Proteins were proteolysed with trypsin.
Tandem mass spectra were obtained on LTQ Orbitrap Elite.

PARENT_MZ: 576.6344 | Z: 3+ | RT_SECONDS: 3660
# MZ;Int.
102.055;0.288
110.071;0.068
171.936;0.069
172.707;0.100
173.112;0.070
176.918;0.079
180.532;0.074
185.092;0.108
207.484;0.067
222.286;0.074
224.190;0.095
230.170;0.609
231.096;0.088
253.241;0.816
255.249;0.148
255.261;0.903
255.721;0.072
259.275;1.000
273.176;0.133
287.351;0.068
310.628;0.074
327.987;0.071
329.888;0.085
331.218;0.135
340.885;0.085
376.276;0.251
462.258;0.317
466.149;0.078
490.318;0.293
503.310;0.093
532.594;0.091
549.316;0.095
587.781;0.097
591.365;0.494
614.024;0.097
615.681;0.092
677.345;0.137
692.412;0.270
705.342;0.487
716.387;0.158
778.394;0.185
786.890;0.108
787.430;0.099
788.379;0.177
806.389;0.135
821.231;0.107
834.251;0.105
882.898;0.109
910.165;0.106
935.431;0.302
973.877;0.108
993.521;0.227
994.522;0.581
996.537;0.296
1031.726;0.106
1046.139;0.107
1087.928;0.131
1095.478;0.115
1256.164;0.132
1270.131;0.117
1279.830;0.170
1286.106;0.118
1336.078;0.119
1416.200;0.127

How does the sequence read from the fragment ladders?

The precursor at m/z 576.6344, charge 3+, has a neutral mass of 1726.881 Da.

Beginning at water plus a proton (19.018), read the y ions from the C-terminus:
y1 376.276: +357.258 = K(+229.16)
y2 490.318: +114.042 = N
y3 591.365: +101.047 = T
y4 692.412: +101.047 = T
Whole peptide (MH+) minus the last y ion: 1035.48 = an unresolved gap

From the N-terminus, the b series, with one proton (1.007) as its origin:
b1 331.218: +330.211 = T with the terminal +229.16
b2 462.258: +131.040 = M
b4 705.342: +243.084 = tentatively D + Q, or E + N, or G + W, order unknown
b5 806.389: +101.047 = T
b6 935.431: +129.042 = E

Between the cleavages of b 935.431 and y 692.412, by the precursor mass: 101.05 = T

Putting the steps together: [TMT6plex]-TM<243.084>TETTTNK[TMT6plex]. This is not a full sequence.

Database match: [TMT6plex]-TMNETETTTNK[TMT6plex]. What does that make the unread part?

243.084 = NE (calculated 243.086)
The peptide's calculated mass is 1726.881 Da.

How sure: 0.99
Assigned peaks:
* 230.170 = whole tag
* 591.365 = y3+
* 705.342 = b4+
* 462.258 = b2+
* 935.431 = b6+
* 490.318 = y2+
* 102.055 = imm. E
* 692.412 = y4+
* 376.276 = y1+
* 778.394 = a5+
* 788.379 = b5-H2O+
* 677.345 = a4+
* 331.218 = b1+
* 806.389 = b5+